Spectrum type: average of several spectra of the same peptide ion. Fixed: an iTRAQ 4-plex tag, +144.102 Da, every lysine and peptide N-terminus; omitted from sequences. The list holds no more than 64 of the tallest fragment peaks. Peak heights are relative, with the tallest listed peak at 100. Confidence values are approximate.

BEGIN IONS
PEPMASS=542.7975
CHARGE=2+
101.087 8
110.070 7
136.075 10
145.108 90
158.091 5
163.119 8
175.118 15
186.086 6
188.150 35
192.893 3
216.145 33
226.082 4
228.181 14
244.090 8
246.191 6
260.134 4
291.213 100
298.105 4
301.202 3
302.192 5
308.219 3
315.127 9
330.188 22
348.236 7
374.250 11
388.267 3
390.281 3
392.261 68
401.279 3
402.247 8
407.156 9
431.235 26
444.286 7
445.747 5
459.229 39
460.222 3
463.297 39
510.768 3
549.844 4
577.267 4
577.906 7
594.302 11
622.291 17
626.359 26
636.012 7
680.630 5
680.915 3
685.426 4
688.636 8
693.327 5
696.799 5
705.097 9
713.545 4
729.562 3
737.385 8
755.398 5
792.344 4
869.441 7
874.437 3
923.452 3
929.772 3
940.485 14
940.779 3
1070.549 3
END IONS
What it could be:
1) ANEYATK: 99%
Formula: C42[13C]6H77N11[15N]2O15; Calculated mass: 1083.5804 Da; Matched intensity: 71%; Backbone bonds with an ion: 6 of 6; From protein: Formate dehydrogenase, chloroplastic/mitochondrial (FDH1, Q9S7E4); Position in protein: 45-51; Taxon: Arabidopsis thaliana
Marked peaks: imm(Y) = 136.075, intact tag = 145.108, a1 = 188.150, b1 = 216.145, int NE-H2O = 226.082, int NE = 244.090, y1 = 291.213, a2 = 302.192, b2 = 330.188, y2-H2O = 374.250, y2 = 392.261, int NEY = 407.156, a3 = 431.235, b3 = 459.229, y3 = 463.297, a4 = 594.302, b4 = 622.291, y4 = 626.359, b5 = 693.327, y5-H2O = 737.385, y5 = 755.398, y6 = 869.441

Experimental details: In terms of species, the sample is from Arabidopsis thaliana. The peptide ions were fragmented by HCD.